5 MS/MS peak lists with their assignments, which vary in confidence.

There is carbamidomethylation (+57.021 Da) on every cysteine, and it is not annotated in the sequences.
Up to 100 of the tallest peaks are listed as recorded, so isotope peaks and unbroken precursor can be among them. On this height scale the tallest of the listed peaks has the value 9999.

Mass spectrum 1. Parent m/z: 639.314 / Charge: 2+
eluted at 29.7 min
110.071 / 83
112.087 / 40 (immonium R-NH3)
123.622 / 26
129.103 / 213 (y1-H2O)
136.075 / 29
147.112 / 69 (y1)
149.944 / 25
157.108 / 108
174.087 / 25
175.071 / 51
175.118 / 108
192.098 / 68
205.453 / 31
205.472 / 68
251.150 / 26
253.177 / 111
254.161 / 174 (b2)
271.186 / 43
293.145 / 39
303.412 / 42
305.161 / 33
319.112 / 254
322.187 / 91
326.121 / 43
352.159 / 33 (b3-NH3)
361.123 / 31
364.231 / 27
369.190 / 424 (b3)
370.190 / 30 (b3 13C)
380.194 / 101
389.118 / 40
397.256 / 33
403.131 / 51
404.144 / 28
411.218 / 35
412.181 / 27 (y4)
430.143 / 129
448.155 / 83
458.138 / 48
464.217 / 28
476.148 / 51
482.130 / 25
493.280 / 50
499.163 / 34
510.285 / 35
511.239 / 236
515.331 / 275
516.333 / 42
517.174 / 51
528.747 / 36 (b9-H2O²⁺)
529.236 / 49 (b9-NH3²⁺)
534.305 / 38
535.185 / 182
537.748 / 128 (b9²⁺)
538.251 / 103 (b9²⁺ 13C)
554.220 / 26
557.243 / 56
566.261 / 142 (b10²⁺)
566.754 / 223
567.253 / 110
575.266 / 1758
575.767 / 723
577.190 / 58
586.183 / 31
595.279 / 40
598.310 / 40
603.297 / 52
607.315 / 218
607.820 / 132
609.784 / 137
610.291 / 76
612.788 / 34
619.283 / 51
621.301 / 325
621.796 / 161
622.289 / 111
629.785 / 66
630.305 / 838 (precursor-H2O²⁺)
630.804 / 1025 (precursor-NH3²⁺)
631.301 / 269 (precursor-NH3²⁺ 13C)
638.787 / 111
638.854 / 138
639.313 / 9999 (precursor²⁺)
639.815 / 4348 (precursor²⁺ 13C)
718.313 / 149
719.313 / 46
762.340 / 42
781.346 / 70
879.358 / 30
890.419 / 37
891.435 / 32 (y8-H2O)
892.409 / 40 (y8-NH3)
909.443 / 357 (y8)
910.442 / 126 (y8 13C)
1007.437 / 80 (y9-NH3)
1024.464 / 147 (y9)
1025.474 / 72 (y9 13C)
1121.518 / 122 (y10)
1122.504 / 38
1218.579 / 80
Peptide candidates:
1) RPDQQLQGEGK plus a sodium ion in place of a proton (+21.982 Da), site not determined | 0.90

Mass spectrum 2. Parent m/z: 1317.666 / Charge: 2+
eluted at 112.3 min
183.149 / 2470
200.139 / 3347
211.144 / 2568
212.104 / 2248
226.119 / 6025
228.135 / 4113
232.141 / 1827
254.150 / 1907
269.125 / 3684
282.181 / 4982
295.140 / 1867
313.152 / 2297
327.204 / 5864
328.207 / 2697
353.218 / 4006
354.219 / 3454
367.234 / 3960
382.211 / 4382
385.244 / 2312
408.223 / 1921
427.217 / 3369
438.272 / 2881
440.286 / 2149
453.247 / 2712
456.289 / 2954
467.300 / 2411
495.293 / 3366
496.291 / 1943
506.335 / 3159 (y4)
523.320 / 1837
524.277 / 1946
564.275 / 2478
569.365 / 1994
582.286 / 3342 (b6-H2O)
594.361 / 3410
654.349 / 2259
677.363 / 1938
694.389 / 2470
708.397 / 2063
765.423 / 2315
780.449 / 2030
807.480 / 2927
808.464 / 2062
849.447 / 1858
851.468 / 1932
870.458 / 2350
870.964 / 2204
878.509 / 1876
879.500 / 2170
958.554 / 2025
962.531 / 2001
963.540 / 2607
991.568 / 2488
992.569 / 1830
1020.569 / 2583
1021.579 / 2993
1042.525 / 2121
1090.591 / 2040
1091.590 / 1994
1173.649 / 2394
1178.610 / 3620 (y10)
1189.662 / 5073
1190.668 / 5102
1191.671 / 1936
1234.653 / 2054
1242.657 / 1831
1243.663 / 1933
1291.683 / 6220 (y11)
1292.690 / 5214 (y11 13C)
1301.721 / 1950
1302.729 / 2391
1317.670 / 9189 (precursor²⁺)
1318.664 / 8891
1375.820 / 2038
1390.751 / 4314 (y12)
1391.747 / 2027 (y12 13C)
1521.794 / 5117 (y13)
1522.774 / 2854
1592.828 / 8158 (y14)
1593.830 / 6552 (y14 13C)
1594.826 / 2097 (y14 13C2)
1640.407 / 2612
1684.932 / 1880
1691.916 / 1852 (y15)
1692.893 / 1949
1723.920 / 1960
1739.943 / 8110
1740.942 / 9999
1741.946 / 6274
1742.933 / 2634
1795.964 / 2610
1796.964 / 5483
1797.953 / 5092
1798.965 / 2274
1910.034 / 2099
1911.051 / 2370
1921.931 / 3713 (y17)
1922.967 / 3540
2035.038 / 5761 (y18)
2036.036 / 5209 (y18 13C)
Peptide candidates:
1) SSPQSILDDVAMVLDEEAEVFIVK | 0.99

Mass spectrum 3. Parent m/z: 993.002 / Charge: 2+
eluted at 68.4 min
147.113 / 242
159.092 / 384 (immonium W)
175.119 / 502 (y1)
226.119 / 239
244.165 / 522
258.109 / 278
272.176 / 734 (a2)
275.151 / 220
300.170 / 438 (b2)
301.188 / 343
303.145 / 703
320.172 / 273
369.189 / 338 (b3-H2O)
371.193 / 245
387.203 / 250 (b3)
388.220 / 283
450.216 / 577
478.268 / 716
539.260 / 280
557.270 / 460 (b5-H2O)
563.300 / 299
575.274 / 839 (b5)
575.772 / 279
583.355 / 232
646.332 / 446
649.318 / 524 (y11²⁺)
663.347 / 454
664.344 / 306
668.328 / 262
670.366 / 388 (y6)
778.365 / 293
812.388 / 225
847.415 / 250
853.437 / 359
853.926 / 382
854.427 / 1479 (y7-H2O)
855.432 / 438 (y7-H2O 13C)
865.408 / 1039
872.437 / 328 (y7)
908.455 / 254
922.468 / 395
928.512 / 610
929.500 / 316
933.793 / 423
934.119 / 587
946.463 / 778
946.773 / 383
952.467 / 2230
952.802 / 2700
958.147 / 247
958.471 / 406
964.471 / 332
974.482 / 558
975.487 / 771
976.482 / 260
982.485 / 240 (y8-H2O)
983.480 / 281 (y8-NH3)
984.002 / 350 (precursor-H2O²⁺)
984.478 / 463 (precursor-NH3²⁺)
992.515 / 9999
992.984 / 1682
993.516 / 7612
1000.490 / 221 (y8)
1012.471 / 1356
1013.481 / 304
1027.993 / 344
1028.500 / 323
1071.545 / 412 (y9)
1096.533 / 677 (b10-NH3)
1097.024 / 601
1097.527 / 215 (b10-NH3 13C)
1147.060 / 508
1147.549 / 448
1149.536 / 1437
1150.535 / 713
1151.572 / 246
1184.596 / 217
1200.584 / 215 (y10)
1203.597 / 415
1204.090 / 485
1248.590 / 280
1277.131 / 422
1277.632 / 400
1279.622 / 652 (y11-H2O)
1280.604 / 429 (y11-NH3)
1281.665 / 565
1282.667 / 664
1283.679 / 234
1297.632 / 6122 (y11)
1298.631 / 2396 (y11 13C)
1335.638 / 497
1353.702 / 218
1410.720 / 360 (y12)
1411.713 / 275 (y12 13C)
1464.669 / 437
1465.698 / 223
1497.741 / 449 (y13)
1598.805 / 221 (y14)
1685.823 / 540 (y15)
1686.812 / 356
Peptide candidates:
1) WLSTSIPEAQW(ox)HSSLAR | 0.75

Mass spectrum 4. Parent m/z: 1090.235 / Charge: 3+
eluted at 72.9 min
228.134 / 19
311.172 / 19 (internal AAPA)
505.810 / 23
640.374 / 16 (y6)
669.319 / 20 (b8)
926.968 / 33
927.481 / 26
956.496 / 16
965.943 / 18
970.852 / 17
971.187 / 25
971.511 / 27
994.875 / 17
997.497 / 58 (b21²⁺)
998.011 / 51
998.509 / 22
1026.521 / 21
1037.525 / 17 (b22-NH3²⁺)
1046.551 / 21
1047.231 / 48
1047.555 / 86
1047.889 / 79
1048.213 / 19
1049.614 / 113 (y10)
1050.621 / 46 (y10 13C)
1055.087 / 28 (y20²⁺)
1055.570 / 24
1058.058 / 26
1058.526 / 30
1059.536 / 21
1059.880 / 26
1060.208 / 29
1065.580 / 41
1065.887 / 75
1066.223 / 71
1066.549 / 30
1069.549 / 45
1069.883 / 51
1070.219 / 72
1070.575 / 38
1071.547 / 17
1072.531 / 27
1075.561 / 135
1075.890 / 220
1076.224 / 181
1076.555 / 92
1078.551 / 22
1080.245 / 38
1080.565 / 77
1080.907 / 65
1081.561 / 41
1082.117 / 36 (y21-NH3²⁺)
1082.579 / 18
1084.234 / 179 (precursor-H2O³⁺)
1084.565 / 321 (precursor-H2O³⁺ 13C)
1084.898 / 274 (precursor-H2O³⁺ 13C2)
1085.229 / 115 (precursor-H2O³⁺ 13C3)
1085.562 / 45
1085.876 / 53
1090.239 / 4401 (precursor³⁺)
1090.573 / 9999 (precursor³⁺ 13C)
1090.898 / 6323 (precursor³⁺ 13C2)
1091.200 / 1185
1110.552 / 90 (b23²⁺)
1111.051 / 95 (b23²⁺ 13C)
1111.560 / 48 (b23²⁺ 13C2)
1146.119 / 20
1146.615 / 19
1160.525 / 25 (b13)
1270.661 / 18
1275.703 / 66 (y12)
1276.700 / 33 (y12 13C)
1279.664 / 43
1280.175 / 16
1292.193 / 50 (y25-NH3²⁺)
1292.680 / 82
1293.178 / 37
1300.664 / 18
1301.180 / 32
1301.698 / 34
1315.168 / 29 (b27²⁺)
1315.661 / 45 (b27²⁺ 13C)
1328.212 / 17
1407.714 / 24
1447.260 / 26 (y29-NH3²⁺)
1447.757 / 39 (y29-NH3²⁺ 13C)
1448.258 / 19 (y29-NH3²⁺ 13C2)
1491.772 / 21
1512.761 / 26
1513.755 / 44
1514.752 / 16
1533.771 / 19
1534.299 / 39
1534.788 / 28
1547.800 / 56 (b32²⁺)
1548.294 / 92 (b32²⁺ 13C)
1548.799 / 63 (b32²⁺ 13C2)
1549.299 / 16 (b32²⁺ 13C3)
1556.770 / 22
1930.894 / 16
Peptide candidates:
1) ESAAPAAAPTAEAPPPSVVTRPEPQALPSPAIR with a sodium ion in place of a proton (+21.982 Da) (unlocalised) | 0.35

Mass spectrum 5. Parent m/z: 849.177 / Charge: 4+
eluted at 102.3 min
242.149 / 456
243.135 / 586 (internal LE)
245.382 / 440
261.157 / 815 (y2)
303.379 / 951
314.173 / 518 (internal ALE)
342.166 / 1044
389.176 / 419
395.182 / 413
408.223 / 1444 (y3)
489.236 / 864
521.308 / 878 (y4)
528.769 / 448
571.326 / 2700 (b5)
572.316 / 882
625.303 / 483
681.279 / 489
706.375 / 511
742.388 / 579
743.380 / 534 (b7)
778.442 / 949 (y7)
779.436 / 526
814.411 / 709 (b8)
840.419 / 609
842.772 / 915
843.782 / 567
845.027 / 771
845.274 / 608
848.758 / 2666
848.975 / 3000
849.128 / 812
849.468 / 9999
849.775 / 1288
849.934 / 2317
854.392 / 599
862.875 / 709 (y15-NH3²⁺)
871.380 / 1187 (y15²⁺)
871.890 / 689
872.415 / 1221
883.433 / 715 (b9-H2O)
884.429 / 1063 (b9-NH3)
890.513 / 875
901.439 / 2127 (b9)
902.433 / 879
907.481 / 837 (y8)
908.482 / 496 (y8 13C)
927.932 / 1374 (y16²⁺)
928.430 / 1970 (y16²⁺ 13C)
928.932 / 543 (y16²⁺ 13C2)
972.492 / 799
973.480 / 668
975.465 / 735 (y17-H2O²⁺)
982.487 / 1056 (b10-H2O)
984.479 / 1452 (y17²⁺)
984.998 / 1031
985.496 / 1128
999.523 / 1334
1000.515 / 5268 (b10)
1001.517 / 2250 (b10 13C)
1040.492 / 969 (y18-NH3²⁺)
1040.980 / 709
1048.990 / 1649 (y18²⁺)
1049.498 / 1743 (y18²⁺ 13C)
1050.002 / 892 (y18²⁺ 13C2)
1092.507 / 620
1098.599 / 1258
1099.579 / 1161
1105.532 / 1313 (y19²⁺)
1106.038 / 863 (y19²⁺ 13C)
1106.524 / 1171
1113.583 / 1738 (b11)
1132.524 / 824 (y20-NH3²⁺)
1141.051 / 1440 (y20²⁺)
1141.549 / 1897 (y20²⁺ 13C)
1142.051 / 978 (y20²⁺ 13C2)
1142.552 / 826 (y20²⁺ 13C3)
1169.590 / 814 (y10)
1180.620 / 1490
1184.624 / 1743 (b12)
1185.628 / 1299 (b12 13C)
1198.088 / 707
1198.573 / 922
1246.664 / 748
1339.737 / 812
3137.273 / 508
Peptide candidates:
1) KPPTFGDASVIALELLNSGYEFDEGSIIFNK with a sodium ion in place of a proton (+21.982 Da); the site is not settled | 0.90

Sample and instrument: Organism of origin: Homo sapiens. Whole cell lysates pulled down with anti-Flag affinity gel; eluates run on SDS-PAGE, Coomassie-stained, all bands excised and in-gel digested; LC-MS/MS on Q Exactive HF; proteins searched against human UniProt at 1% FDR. Proteolysis was carried out with trypsin. The mass spectrometer used was Q Exactive HF, with HCD as the fragmentation method.